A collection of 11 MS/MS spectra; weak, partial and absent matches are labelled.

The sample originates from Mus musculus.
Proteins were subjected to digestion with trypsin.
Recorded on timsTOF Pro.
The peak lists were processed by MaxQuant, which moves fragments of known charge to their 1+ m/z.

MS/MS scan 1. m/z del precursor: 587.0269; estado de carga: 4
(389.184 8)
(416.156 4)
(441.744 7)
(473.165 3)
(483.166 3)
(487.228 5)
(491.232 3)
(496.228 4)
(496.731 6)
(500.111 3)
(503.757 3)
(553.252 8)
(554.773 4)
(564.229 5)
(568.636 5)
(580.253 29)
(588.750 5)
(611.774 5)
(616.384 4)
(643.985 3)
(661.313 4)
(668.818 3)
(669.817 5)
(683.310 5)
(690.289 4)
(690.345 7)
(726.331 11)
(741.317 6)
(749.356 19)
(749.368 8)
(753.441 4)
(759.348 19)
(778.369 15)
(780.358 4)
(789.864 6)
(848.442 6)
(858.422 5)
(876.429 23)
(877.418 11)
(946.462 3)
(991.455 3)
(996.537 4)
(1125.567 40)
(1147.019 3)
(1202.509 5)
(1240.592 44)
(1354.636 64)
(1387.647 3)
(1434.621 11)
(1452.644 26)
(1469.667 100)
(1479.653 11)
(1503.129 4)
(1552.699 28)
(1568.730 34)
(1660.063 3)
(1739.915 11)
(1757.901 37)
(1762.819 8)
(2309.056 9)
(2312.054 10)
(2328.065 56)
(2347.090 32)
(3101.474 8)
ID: DYHFK(+86.04)VDNDENEHQLSLR
Confidence in the match: high
Peak labels:
616.384,y5
753.441,y6
441.744,y7++
996.537,y8
1125.567,y9
1240.592,y10
1354.636,y11
1469.667,y12
1568.730,y13
643.985,y15+++
416.156,b3
389.184,b5++
876.429,b6
991.455,b7
496.228,b7++
553.252,b8++
554.773,y9-NH3++
668.818,y11-H2O++
1452.644,y12-NH3
726.331,y12-H2O++
759.348,b5-H2O
858.422,b6-H2O
487.228,b7-H2O++
1202.509,b9-H2O
473.165,internal NDEN

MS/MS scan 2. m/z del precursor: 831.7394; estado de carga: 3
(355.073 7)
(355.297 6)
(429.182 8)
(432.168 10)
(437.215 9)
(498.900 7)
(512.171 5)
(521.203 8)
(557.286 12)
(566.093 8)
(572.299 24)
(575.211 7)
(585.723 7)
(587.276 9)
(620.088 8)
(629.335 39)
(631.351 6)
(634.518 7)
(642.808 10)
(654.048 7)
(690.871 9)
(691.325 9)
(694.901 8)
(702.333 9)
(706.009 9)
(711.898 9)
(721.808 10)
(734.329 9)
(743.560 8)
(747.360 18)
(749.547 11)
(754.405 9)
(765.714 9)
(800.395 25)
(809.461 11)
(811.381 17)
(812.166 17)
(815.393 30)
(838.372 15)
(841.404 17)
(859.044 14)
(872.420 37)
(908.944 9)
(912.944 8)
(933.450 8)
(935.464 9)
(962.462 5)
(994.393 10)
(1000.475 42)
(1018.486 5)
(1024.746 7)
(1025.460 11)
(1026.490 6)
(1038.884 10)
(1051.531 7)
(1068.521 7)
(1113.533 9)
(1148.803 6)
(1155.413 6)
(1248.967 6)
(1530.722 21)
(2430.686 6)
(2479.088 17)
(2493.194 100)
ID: EEVK(+86.04)EVYM(+15.99)GNVIQGGEGQAPTR
Confidence in the match: very low
Peak labels:
629.335,y6
815.393,y8
872.420,y9
1000.475,y10
557.286,y11++
1530.722,y15
1068.521,y19++
572.299,b4
800.395,b6
747.360,b12++
811.381,b13++
1025.460,b18++
2493.194,precursor

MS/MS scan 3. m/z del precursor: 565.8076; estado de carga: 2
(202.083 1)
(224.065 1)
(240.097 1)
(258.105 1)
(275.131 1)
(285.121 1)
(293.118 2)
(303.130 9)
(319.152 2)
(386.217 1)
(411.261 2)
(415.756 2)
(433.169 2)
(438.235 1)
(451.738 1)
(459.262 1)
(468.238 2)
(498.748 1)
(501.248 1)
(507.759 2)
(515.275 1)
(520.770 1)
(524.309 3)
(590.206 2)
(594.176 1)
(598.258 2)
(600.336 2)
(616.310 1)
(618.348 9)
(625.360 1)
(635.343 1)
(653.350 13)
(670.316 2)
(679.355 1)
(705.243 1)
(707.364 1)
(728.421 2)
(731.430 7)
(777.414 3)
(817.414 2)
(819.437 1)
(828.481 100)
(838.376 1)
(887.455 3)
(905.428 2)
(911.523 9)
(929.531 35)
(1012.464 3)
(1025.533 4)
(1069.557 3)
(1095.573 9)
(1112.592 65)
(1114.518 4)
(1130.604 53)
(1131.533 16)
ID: SNTPIK(+72.02)VDGK
Confidence in the match: very low
Other possibilities: SNTPIKVDGK(+72.02) [very low]
The peaks do not settle the modification site.
Peak labels for the first candidate:
618.348,y5
731.430,y6
828.481,y7
929.531,y8
202.083,b2
303.130,b3
600.336,y5-H2O
911.523,y8-H2O
285.121,b3-H2O
275.131,a3
1130.604,precursor
411.261,internal PIK(+72.02)
625.360,internal PIK(+72.02)VD

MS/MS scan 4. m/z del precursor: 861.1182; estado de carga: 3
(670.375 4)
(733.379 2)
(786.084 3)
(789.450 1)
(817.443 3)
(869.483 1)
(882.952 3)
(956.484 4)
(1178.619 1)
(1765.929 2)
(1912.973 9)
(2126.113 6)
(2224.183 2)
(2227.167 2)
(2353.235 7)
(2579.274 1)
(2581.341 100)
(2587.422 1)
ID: VEQVK(+86.04)FDALTMHVQPQVAAQQK
Confidence in the match: low
Peak labels:
869.483,y8
733.379,y13++
882.952,y16++
956.484,y17++
2126.113,y18
2353.235,y20
670.375,b5
817.443,b6
789.450,a6
2581.341,precursor

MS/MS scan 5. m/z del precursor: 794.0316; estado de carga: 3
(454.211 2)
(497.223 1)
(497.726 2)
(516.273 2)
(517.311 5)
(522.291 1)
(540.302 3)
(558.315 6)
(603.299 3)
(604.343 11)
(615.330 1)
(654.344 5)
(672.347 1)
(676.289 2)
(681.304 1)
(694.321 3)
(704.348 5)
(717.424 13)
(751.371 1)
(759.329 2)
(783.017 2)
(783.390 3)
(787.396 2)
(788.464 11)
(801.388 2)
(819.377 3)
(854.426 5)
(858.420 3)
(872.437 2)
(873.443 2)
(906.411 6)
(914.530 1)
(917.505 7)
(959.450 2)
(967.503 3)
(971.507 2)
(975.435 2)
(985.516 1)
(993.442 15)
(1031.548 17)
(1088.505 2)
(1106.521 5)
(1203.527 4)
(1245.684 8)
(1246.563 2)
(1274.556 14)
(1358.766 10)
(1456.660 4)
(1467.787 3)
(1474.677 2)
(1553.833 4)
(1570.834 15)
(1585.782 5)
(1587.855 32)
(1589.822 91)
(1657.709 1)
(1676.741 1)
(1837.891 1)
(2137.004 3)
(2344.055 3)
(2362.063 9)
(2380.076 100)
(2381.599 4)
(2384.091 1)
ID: EDYHK(+86.04)SLEDALSSDTSGHFR
Confidence in the match: moderate
Peak labels:
516.273,y4
603.299,y5
704.348,y6
819.377,y7
906.411,y8
993.442,y9
497.223,y9++
1106.521,y10
759.329,b5
959.450,b7
1088.505,b8
1203.527,b9
1274.556,b10
694.321,b11++
1474.677,b12
1676.741,b14
975.435,y9-H2O
1456.660,b12-H2O
1246.563,a10
2380.076,precursor
497.726,y9++ isotope

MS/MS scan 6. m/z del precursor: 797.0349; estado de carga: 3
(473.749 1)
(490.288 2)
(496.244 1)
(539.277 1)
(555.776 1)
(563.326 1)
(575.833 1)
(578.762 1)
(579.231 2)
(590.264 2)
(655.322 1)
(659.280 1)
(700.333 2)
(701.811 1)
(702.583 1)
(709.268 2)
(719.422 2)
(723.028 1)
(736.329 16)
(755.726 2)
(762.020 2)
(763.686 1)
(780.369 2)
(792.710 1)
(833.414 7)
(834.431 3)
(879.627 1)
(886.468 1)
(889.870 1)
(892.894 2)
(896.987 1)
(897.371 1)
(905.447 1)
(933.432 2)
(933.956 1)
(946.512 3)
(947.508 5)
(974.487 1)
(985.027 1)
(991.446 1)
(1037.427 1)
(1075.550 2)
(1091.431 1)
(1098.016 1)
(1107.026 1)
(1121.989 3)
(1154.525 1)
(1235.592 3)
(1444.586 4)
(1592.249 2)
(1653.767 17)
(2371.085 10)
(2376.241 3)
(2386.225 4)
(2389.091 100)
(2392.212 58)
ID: FKDDVMPGTYC(+57.02)EIDLDK(+86.04)EK
Confidence in the match: moderate
Other possibilities: FKDDVMPGTYC(+57.02)EIDLDKEK(+86.04) [very low]
The peaks do not settle the modification site.
Peak labels for the first candidate:
490.288,y3
833.414,y6
946.512,y7
473.749,y7++
1075.550,y8
1235.592,y9
1653.767,y13
736.329,b6
991.446,b9
1154.525,b10
892.894,b15++
1121.989,b18++
933.432,y15-H2O++
2389.091,precursor

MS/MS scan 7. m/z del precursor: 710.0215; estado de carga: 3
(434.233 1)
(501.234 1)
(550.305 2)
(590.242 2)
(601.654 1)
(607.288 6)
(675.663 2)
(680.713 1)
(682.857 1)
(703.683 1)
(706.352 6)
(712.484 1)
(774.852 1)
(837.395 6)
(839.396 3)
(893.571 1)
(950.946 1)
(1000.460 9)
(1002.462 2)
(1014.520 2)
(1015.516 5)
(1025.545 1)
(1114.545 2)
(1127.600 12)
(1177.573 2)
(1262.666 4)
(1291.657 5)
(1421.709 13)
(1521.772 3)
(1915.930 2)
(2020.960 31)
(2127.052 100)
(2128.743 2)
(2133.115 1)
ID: VK(+86.04)HKQC(+57.02)FLYMVC(+57.02)QTAK with an M+1 precursor
Confidence in the match: very low
Other possibilities: VKHK(+86.04)QC(+57.02)FLYMVC(+57.02)QTAK with an M+1 precursor [very low]
The peaks do not settle the modification site.
Peak labels for the first candidate:
607.288,y5
706.352,y6
837.395,y7
1000.460,y8
774.852,y12++
434.233,b6++
1014.520,b7
1127.600,b8
1421.709,b10
703.683,precursor-H2O+++
2127.052,precursor
1015.516,b7 isotope

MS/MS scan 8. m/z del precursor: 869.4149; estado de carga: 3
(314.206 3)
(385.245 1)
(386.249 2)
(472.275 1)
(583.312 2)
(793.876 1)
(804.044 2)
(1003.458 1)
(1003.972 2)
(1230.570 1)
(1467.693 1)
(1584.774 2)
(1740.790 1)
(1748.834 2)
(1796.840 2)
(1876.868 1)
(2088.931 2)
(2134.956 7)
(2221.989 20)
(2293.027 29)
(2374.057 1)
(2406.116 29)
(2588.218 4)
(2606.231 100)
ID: SLIASEEEYSTKEDK(+86.04)YEEEIK
Confidence in the match: moderate
Other possibilities: SLIASEEEYSTK(+86.04)EDKYEEEIK [very low]
The peaks do not settle the modification site.
Peak labels for the first candidate:
1584.774,y12
1876.868,y14
1003.458,y15++
2134.956,y16
2221.989,y17
2293.027,y18
2406.116,y19
314.206,b3
385.245,b4
472.275,b5
1467.693,b13
1796.840,b15
2088.931,b17
1230.570,b20++
583.312,b6-H2O
2606.231,precursor

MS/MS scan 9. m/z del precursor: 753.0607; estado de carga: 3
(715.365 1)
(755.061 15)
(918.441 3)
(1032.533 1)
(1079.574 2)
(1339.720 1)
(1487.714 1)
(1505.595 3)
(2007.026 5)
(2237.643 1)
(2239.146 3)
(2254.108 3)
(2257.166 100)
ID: LHK(+86.04)EEEVKFLYNEHTVR
Confidence in the match: very low
Other possibilities: LHKEEEVK(+86.04)FLYNEHTVR [very low]
The peaks do not settle the modification site.
Peak labels for the first candidate:
918.441,y7
2007.026,y15
715.365,y16+++
1079.574,b8
1339.720,b10
2257.166,precursor

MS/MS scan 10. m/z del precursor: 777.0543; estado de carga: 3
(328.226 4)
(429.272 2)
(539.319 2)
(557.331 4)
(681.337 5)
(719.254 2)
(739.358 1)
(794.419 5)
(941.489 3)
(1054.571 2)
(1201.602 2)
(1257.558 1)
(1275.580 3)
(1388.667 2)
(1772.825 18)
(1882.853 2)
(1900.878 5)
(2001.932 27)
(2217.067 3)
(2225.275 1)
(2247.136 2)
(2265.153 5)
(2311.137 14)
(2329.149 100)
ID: LK(+86.04)TQPTDEEM(+15.99)LFIYSHFK
Confidence in the match: low
Peak labels:
681.337,y5
794.419,y6
941.489,y7
1054.571,y8
1201.602,y9
1772.825,y14
1900.878,y15
2001.932,y16
739.358,y17+++
328.226,b2
429.272,b3
557.331,b4
1275.580,b10
1388.667,b11
539.319,b4-H2O
2329.149,precursor
719.254,internal PTDEEM(+15.99)

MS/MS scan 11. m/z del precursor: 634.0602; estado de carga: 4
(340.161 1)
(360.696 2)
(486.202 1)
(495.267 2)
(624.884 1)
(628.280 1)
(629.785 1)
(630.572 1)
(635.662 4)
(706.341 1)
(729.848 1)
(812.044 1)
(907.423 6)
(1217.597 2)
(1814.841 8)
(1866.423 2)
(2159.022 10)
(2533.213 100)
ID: VFQPK(+86.04)PEDHEKYGGDPQNPHK
Confidence in the match: very low
Other possibilities: VFQPKPEDHEK(+86.04)YGGDPQNPHK [very low]
The peaks do not settle the modification site.
Peak labels for the first candidate:
495.267,y4
360.696,y6++
2159.022,y18
1217.597,y20++
812.044,y20+++
907.423,b15++
2533.213,precursor